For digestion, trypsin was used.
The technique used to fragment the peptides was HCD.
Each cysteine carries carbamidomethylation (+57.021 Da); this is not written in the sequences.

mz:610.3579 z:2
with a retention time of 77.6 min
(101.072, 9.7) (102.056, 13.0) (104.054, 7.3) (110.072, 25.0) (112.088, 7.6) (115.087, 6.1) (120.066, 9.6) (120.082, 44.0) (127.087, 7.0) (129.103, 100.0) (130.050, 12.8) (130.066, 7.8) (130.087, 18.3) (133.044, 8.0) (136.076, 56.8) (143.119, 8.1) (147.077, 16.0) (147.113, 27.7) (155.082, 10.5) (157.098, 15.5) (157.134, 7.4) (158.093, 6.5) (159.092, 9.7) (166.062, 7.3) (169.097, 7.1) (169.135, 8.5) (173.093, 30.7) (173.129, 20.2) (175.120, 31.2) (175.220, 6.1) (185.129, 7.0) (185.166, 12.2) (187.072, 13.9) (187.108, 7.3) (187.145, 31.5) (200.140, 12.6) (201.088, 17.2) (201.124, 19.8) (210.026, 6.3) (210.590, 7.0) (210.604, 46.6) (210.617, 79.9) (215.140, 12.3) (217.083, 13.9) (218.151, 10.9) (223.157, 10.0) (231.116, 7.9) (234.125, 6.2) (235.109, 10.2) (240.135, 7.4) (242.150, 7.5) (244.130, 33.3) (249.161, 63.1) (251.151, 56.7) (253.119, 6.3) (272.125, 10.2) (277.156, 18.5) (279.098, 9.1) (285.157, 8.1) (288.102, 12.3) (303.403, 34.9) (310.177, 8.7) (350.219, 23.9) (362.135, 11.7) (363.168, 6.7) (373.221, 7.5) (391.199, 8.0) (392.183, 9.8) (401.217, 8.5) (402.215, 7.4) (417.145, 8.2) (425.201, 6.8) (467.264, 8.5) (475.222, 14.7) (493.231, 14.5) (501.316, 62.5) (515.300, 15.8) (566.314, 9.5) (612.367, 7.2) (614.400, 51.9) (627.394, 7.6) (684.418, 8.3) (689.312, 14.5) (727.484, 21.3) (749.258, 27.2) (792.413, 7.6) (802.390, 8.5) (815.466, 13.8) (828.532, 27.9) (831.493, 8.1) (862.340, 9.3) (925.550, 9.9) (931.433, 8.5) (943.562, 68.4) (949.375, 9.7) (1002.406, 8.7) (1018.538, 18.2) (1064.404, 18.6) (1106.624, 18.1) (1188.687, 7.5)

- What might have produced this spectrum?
  IYDTILPTRK - 99%

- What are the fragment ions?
  112.088 -> Imm-R-NH3; 129.103 -> y1-H2O; 130.087 -> y1-NH3; 136.076 -> Imm-Y; 147.113 -> y1; 249.161 -> a2; 277.156 -> b2; 392.183 -> b3; 475.222 -> b4-H2O; 493.231 -> b4; 501.316 -> y4; 614.400 -> y5; 727.484 -> y6; 828.532 -> y7; 925.550 -> y8-H2O; 943.562 -> y8; 1106.624 -> y9

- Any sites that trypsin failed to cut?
  1, after R9.